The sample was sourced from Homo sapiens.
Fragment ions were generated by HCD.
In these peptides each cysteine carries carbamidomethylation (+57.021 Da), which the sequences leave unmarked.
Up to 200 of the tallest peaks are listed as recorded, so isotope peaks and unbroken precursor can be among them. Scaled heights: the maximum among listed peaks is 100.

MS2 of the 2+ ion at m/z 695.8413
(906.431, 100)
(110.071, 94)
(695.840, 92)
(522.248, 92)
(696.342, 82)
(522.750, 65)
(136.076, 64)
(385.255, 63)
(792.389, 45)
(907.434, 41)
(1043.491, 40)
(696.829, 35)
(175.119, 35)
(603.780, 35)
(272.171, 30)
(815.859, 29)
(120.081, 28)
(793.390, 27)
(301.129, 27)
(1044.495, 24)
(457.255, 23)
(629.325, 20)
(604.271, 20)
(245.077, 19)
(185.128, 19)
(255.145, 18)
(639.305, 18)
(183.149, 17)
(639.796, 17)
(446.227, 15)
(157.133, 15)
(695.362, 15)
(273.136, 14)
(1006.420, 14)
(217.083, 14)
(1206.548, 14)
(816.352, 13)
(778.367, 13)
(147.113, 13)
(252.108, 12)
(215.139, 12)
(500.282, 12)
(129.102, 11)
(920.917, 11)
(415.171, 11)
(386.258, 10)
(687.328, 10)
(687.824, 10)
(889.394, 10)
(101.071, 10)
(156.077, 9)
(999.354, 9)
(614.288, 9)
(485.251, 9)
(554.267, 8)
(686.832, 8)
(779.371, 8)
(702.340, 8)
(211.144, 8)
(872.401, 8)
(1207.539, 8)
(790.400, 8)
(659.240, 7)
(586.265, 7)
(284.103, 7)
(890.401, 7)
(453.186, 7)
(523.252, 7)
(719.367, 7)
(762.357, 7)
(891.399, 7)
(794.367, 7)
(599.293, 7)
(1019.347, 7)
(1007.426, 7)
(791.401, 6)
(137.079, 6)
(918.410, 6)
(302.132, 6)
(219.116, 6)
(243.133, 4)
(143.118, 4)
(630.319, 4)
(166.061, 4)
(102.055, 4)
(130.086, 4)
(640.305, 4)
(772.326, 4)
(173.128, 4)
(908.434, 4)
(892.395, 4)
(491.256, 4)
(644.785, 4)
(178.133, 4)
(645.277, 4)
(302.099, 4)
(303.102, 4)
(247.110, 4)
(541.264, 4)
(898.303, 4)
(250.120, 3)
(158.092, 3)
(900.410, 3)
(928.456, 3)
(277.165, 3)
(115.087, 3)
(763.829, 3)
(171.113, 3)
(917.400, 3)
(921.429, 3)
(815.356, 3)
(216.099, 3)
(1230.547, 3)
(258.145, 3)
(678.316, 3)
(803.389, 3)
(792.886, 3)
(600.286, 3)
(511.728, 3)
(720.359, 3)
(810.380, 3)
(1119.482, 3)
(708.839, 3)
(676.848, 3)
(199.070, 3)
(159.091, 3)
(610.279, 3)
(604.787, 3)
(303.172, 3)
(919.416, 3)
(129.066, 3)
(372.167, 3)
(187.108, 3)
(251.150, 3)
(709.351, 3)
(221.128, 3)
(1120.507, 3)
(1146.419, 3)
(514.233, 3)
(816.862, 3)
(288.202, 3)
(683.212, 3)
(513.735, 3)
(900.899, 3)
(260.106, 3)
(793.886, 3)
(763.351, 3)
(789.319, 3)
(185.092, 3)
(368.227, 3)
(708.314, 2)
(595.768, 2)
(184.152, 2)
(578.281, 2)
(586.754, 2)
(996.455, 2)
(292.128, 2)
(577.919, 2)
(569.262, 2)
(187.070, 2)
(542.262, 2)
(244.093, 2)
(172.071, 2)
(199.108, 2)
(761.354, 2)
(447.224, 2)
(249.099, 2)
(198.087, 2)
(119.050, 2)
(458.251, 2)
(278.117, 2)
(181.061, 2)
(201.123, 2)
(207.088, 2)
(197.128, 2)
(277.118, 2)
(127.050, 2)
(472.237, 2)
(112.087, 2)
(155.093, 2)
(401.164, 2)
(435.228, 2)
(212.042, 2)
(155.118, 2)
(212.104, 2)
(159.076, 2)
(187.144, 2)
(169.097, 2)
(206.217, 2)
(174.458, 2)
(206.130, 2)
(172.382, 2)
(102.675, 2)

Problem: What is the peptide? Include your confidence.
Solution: LAYHNYEDLPR [confident, 99%]

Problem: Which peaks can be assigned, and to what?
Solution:
175.119 → y1 +R
272.171 → y2 +P
385.255 → y3 +L
500.282 → y4 +D
629.325 → y5 +E
792.389 → y6 +Y
906.431 → y7 +N
1043.491 → y8 +H
522.248 → y8++
1206.548 → y9 +Y
603.780 → y9++
639.305 → y10++ +A
185.128 → b2 +LA
485.251 → b4 +YH
599.293 → b5 +N
762.357 → b6 +Y
1006.420 → b8 +ED
158.092 → y1-NH3
255.145 → y2-NH3
368.227 → y3-NH3
513.735 → y8-NH3++
157.133 → a2
457.255 → a4
686.832 → precursor-H2O++
687.328 → precursor-NH3++
695.840 → precursor++
183.149 → internal-LP-CO
211.144 → internal-LP
217.083 → internal-ED-CO
245.077 → internal-ED
252.108 → internal-HN
273.136 → internal-YH-CO
301.129 → internal-YH
372.167 → internal-AYH
415.171 → internal-YHN
102.055 → Imm-E
110.071 → Imm-H
112.087 → Imm-R-NH3
136.076 → Imm-Y
137.079 → Imm-Y M+1
184.152 → internal-LP-CO M+1
302.132 → internal-YH M+1
386.258 → y3 M+1
514.233 → y8-NH3++ M+1
522.750 → y8++ M+1
523.252 → y8++ M+2
687.824 → precursor-NH3++ M+1
696.342 → precursor++ M+1
793.390 → y6 M+1
907.434 → y7 M+1
908.434 → y7 M+2
1007.426 → b8 M+1
1044.495 → y8 M+1